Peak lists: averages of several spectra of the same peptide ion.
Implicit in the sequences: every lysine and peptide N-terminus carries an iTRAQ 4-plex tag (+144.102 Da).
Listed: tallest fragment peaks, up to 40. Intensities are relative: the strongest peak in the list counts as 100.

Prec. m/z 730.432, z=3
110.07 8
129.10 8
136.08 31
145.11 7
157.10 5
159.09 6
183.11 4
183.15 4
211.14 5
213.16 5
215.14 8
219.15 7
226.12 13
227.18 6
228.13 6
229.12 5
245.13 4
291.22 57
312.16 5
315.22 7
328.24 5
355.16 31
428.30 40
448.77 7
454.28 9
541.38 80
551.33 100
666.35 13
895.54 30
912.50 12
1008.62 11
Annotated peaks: 291.22 is y1+, 454.28 is y2+, 551.33 is y3+, 666.35 is y4+, 912.50 is y6+, 315.22 is b2+, 428.30 is b3+, 541.38 is b4+, 895.54 is b7+, 1008.62 is b8+, 129.10 is int GV-CO, 157.10 is int GV, 183.15 is int IP-CO, 211.14 is int IP, 226.12 is int PQ, 227.18 is int LI, 312.16 is int VDP, 355.16 is int PQE, 136.08 is immonium Y, 145.11 is whole tag
Ranked matches:
- GLIIPQELLGVFVDPYK [99%]
PTMs: only the fixed ones
Molecular formula: C100[13C]6H169N21[15N]2O26
Calculated monoisotopic mass: 2188.2751 Da
Share of listed intensity explained: 88%
Bonds covered: 10 of 16

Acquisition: Biological source: Plasmodium falciparum. Precursors were fragmented using HCD.